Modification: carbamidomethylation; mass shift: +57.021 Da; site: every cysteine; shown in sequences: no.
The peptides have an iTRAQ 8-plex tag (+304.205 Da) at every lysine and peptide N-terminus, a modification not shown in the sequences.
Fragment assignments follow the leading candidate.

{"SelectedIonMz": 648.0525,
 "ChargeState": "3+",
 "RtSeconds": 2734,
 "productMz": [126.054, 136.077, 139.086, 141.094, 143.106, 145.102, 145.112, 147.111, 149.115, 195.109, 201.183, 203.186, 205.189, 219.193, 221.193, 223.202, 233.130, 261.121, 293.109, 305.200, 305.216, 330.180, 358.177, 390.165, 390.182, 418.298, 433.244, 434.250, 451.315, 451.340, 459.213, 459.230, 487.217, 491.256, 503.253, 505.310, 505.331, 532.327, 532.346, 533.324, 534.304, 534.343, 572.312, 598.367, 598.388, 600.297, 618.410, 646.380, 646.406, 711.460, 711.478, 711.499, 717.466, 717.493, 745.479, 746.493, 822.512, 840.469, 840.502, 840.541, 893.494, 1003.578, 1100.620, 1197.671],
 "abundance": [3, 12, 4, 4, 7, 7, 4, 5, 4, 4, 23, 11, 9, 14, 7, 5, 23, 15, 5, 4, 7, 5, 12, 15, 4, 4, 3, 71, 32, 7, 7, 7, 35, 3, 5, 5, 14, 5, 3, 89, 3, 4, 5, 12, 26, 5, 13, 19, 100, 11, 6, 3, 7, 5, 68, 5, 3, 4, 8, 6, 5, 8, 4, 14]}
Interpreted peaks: 451.315 (y1 +K), 598.388 (y2 +F), 711.478 (y3 +L), 840.502 (y4 +E), 1003.578 (y5 +Y), 1100.620 (y6 +P), 1197.671 (y7 +P), 434.250 (b1 +E), 533.324 (b2 +V), 646.406 (b3 +L), 745.479 (b4 +V), 822.512 (y4-H2O), 505.331 (a2), 618.410 (a3), 261.121 (int PY), 358.177 (int PPY), 390.165 (int PYE), 487.217 (int PPYE), 600.297 (int PPYEL), 136.077 (Y immonium)
Candidate: EVLVPPYELFK, probability 99%
Elemental formula: C80[13C]14H148N18[15N]2O23
Monoisotopic mass: 1941.1437 Da
Intensity explained: 65%
Cleavages seen: 10 of 10
Protein match: NAD(P)(+)--arginine ADP-ribosyltransferase (ART4, A0ABI7ZUT4)
Protein positions: 244-254
Taxon: Felis catus
Residues whose order the peaks leave open: none

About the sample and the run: The sample analysed here came from Felis catus. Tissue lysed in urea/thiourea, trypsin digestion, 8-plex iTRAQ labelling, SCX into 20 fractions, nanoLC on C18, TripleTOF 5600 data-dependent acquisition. The sample: time: 7 days post-infection. Peptides were generated by digestion with trypsin. The mass spectrometer was TripleTOF 5600.